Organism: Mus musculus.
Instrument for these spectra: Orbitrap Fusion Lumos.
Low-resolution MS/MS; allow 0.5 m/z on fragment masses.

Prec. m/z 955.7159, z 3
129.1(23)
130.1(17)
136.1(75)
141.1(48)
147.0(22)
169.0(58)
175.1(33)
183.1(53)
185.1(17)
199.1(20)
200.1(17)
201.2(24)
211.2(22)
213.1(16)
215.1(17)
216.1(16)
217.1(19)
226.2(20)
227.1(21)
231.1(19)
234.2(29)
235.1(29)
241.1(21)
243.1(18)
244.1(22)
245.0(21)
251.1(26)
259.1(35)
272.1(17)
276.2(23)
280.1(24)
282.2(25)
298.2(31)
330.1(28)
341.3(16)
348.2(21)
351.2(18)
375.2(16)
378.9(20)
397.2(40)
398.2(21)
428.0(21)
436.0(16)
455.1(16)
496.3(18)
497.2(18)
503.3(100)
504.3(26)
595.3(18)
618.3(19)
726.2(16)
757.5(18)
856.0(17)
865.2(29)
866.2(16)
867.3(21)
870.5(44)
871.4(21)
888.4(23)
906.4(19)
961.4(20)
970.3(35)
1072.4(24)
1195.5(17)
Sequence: unassigned